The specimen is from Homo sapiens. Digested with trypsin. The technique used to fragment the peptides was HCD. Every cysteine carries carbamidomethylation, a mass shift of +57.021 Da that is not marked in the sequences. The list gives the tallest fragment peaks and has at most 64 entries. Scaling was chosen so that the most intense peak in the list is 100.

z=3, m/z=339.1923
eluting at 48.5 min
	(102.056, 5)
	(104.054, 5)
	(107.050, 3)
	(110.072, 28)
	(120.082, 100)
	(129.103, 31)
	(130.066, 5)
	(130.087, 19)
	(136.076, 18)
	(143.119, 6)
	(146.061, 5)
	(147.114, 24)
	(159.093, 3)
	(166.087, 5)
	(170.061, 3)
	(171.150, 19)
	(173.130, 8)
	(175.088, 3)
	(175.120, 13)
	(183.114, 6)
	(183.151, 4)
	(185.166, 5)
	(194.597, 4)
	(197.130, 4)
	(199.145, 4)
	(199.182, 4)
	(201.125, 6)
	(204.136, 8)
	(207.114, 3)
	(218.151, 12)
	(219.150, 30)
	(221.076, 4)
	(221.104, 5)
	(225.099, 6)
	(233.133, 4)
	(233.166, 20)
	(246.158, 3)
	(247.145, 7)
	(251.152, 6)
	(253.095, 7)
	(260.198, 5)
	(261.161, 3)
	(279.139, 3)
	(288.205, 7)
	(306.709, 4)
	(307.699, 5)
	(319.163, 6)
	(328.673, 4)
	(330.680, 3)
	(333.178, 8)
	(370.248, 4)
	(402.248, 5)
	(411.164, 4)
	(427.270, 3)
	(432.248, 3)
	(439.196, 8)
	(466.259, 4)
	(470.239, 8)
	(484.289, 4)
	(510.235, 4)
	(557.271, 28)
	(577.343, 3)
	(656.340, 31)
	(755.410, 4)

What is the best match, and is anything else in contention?
LFVVSHDAK
Estimated confidence: 99%

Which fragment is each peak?
120.08 (imm(F)); 656.34 (y6); 129.10 (y1-H2O); 219.15 (internal FV-CO); 557.27 (y5); 110.07 (imm(H)); 147.11 (y1); 233.17 (a2); 171.15 (internal VV-CO); 130.09 (y1-NH3); 218.15 (y2); 333.18 (y3); 470.24 (y4); 439.20 (internal VSHD); 247.15 (internal FV); 253.10 (internal HD); 225.10 (internal SH); 201.13 (y2-NH3); 755.41 (y7); 328.67 (y6 2+); 411.16 (internal SHDA); 199.15 (internal VV); 279.14 (y5 2+); 261.16 (b2)